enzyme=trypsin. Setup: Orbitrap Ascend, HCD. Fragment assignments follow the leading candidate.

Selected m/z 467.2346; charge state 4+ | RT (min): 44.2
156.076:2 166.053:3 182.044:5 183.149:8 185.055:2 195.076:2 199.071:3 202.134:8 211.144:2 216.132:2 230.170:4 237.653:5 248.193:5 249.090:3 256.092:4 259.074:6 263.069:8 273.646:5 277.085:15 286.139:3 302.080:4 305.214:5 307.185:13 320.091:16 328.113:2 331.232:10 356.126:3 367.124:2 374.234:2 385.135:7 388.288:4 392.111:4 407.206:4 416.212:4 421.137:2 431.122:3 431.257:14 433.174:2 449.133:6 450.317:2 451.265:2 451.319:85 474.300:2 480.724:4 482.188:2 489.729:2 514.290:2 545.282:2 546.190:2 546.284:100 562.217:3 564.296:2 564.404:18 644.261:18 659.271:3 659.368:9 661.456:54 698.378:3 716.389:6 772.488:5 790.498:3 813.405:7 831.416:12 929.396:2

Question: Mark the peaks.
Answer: y1 = 451.319; y2 = 564.404; y3 = 661.456; y3^2+ = 331.232; y4 = 790.498; b3 = 644.261; b6 = 929.396; y4-H2O = 772.488; b2-H3PO4 = 431.257; b3-H3PO4 = 546.284; b4-H3PO4 = 659.368; b5-H3PO4 = 716.389; b6-H3PO4 = 831.416; int. PL-CO = 183.149; int. PL = 211.144; int. M(ox)E-CO = 249.090; int. M(ox)E-H2O = 259.074; int. DM(ox) = 263.069; int. M(ox)E = 277.085; int. GDL = 286.139; int. GDM(ox) = 320.091; int. DM(ox)E = 392.111; int. LGDM(ox) = 433.174; int. GDM(ox)E = 449.133; tag ion = 305.214

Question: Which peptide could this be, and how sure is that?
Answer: (tmtpro)-S(ph)GDLGDM(ox)EPLK(tmtpro)
Estimated confidence: 0.99
Close rivals: none

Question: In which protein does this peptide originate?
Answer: Catenin delta-1 (CTNND1, O60716), residues 920 to 930.